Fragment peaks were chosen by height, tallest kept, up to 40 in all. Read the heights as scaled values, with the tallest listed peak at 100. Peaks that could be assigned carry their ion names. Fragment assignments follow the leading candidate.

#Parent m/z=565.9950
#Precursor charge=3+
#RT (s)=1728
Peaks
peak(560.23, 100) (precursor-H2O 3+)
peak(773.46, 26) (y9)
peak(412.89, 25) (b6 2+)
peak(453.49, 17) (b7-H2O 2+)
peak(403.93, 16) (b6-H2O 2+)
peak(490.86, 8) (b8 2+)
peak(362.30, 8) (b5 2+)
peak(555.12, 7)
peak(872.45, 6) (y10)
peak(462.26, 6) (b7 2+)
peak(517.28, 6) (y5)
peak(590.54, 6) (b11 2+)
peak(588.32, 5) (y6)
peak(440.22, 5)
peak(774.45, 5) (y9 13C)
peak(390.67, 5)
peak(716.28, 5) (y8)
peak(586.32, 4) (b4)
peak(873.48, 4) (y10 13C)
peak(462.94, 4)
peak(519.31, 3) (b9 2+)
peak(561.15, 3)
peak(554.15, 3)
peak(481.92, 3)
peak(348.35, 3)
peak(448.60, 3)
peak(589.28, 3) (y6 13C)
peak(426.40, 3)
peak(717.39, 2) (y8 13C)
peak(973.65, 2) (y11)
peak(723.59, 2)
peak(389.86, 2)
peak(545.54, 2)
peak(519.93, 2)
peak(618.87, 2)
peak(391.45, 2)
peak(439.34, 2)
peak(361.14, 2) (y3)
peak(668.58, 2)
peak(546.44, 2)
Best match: (tmt)-SLVGHTVGGAAGVVSR [very strong]
Calculated monoisotopic mass: 1694.9631 Da
Precursor mass error: +0.1 ppm
Matched intensity: 83%
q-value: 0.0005
Taxon: Mus musculus
Observed mass: 1694.963 Da
Residues the ladder does not order: S1-G4, G12-V13, V14-R16

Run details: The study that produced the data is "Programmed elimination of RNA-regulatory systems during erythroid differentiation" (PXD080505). Species in the dataset: Homo sapiens and Mus musculus. Sample details: material: sorted blood reticulocytes; method: TMT multiplexed, SPS-MS3 with FAIMS; fraction: BPRP fraction 11. The protein sample was treated with trypsin for digestion. Precursors were fragmented using CID. Fragment m/z values are accurate only to about 0.5.